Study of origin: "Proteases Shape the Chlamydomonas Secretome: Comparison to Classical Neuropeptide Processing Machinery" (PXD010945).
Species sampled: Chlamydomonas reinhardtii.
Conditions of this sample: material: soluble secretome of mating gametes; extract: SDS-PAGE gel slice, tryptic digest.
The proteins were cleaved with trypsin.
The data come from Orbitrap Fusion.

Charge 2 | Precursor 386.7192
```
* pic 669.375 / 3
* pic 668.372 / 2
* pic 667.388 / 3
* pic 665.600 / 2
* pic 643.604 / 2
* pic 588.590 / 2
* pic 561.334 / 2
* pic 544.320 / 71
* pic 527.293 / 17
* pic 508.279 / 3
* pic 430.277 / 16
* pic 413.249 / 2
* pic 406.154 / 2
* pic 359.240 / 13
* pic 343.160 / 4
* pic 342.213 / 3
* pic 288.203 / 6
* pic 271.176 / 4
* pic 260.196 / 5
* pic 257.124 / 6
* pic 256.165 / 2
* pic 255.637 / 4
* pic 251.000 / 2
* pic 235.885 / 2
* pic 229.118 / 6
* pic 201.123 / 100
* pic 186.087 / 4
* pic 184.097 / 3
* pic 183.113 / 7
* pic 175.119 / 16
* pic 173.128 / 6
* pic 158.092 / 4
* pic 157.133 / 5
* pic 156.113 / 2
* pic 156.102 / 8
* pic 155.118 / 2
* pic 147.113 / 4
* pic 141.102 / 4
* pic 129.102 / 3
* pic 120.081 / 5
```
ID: DINAAIR
Confidence: 99%
Elemental formula: C32H57N11O11
Calculated monoisotopic mass: 771.4239 Da
Precursor mass error: -0.1 ppm
Share of listed intensity explained: 76%
Backbone bonds with an ion: 5 of 6
Protein: NADP-dependent glyceraldehyde-3-phosphate dehydrogenase (CHLRE_12g556600v5, A0A2K3D5S6)
Organism: Chlamydomonas reinhardtii
Order not fixed by the main ion series: D1-I2
Annotated peaks: 158.092 -> y1-NH3 | 175.119 -> y1 | 186.087 -> int NA | 201.123 -> a2 | 229.118 -> b2 | 256.165 -> int AAI | 257.124 -> int NAA | 271.176 -> y2-NH3 | 288.203 -> y2 | 342.213 -> y3-NH3 | 343.160 -> b3 | 359.240 -> y3 | 413.249 -> y4-NH3 | 430.277 -> y4 | 527.293 -> y5-NH3 | 544.320 -> y5